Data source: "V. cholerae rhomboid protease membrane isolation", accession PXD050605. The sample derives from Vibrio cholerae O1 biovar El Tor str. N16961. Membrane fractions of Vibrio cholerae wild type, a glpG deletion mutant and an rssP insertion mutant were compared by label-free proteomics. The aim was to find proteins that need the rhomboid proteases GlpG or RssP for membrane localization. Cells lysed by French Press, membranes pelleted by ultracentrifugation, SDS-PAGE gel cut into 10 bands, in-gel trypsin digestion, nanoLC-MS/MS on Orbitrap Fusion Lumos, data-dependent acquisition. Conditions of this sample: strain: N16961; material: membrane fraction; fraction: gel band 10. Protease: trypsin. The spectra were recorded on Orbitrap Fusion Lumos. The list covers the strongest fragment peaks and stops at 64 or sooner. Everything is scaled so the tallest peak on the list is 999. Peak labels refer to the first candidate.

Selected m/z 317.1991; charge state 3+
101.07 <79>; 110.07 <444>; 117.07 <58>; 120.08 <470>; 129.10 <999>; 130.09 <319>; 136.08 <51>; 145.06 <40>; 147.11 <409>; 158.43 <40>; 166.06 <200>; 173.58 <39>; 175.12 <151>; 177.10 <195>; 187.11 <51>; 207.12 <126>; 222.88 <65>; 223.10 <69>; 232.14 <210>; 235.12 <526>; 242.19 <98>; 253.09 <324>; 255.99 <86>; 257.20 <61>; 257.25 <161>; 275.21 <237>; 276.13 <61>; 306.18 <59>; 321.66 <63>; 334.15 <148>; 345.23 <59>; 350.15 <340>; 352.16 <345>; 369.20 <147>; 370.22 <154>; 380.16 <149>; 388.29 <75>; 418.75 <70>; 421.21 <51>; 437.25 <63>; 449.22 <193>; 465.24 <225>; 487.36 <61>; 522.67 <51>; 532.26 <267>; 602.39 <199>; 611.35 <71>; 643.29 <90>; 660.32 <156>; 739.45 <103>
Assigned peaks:
  147.11 y1 +K
  275.21 y2 +K
  388.29 y3 +I
  487.36 y4 +V
  602.39 y5 +D
  739.45 y6 +H
  370.22 y6(2+)
  418.75 y7(2+) +P
  129.10 y1-H2O
  130.09 y1-NH3
  257.20 y2-H2O
  350.15 int. PHD
  352.16 int. HDV
  449.22 int. PHDV
  465.24 int. HDVI
  110.07 imm(H)
Proposed peptides:
* LPHDVIKK	99%
Modified residues: none
Formula: C44H76N12O11
Monoisotopic mass: 948.5757 Da
Bond coverage: 7 of 7
Neutral mass: 948.575 Da
Order taken from the database: none